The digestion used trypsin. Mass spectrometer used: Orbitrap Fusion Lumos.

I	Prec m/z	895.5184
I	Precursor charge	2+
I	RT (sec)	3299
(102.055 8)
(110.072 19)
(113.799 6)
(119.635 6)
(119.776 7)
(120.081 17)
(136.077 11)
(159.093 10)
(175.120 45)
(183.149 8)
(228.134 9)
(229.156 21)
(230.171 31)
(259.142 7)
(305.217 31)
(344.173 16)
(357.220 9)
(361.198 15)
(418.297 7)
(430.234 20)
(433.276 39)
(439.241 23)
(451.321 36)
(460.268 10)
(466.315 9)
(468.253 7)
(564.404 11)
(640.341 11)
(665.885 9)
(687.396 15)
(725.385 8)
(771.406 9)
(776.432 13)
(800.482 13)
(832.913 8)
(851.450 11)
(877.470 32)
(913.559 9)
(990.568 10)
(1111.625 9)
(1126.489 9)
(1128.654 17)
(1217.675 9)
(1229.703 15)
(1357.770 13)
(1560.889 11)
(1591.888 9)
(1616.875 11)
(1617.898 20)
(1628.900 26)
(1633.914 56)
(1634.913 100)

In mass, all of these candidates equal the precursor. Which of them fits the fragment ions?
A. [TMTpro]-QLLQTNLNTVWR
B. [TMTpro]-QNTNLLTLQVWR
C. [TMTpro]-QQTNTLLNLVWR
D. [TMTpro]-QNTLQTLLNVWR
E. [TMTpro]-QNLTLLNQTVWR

C fits best. Matching b and y ions: 6 for A, 5 for B, 14 for C, 8 for D and 6 for E.

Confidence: very strong
Annotated peaks: 159.093: immonium W, 175.120: y1, 305.217: intact tag, 344.173: y2-NH3, 361.198: y2, 430.234: int. TNTL, 433.276: b1, 460.268: y3, 687.396: y5, 776.432: b4, 800.482: y6, 877.470: b5, 913.559: y7, 990.568: b6, 1111.625: y9-NH3, 1128.654: y9, 1217.675: b8, 1229.703: y10, 1357.770: y11